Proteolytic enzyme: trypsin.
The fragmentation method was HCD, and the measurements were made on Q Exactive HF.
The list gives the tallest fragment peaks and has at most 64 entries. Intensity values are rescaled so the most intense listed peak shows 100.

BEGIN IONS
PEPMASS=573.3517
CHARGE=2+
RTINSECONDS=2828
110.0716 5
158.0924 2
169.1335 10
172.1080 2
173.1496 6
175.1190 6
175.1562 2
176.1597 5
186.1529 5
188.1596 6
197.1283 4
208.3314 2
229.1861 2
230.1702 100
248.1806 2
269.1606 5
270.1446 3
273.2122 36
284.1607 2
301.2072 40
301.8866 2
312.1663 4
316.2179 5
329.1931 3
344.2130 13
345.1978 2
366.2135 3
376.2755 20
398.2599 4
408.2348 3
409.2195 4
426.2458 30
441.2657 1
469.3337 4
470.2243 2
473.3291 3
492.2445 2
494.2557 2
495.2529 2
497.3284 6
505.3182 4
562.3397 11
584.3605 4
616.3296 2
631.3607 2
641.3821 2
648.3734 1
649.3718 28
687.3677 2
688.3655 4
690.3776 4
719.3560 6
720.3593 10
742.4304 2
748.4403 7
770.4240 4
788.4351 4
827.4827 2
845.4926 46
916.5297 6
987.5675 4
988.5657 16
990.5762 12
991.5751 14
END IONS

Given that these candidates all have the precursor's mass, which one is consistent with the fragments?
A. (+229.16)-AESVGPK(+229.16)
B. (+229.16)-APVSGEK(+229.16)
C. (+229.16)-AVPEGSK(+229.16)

(+229.16)-APVSGEK(+229.16) (B). A count of matched b and y ions gives 5 for A, 12 for B and 6 for C.

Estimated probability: 99%
Fragment annotation: int. PV-CO (169.13) | int. PV (197.13) | tag ion (230.17) | a1 (273.21) | int. PVS (284.16) | b1 (301.21) | y5-NH3++ (366.21) | y1 (376.28) | b2 (398.26) | a3 (469.33) | int. PVSGE (470.22) | b3 (497.33) | y2 (505.32) | y3 (562.34) | b4 (584.36) | y4-H2O (631.36) | b5 (641.38) | y4 (649.37) | a6 (742.43) | y5 (748.44) | b6 (770.42) | y6-H2O (827.48) | y6 (845.49)